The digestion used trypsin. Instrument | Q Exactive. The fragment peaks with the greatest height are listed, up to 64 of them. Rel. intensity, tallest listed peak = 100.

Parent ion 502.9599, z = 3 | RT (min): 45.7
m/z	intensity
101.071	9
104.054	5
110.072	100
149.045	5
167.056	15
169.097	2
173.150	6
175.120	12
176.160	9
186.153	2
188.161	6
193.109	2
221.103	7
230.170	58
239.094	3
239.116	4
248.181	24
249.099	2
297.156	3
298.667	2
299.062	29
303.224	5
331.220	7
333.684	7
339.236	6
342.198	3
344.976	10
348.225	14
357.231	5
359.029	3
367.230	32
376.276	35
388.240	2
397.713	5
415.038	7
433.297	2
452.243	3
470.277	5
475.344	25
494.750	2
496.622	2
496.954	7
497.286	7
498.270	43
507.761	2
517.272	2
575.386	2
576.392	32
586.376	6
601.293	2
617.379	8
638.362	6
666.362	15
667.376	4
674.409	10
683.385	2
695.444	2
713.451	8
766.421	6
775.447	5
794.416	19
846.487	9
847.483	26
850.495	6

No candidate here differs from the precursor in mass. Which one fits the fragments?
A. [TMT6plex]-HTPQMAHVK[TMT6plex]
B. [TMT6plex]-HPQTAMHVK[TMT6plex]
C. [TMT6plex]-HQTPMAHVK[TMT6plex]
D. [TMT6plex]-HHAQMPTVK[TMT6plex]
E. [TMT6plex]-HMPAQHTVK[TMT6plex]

E fits best. Tally of matched b and y ions: 3 for A, 3 for B, 4 for C, 4 for D and 11 for E.

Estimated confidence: near certain
Fragment matches: imm Q = 101.071, imm M = 104.054, imm H = 110.072, internal-PA = 169.097, internal-HT-H2O = 221.103, whole tag = 230.170, internal-HT = 239.116, internal-PAQ = 297.156, b4(2+) = 333.684, a1 = 339.236, y4-H2O(2+) = 348.225, y4(2+) = 357.231, b1 = 367.230, y1 = 376.276, b5(2+) = 397.713, a2 = 470.277, y2 = 475.344, precursor-H2O(3+) = 496.954, precursor-NH3(3+) = 497.286, b2 = 498.270, b7-H2O(2+) = 507.761, y3 = 576.392, a4 = 638.362, b4 = 666.362, y4-H2O = 695.444, y4 = 713.451, a5 = 766.421, b5 = 794.416